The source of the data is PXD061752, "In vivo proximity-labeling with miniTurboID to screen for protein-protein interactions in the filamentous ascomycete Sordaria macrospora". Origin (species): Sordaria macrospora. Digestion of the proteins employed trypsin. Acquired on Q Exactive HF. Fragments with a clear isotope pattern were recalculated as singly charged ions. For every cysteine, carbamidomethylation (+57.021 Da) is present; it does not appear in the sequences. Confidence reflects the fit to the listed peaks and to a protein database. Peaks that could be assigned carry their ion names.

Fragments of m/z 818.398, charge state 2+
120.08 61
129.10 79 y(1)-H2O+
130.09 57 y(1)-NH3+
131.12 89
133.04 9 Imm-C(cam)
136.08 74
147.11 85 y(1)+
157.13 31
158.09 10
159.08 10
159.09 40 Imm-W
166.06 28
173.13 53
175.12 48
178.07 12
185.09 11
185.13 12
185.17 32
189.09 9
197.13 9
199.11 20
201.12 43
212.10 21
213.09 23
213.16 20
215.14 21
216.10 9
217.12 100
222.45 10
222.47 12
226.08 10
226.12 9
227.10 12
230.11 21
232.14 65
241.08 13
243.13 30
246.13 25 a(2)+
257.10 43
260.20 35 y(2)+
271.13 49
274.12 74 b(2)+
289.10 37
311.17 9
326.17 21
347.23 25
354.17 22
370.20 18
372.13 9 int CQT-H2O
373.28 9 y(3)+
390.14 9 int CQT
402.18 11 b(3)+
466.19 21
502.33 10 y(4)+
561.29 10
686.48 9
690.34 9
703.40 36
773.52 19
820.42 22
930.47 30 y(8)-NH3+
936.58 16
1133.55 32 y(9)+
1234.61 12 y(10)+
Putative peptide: LCQTWQGMEELIK, probability 99%
Modifications: only the fixed ones | Molecular formula: C71H114N18O22S2 | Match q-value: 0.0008 | Precursor neutral mass: 1634.781 Da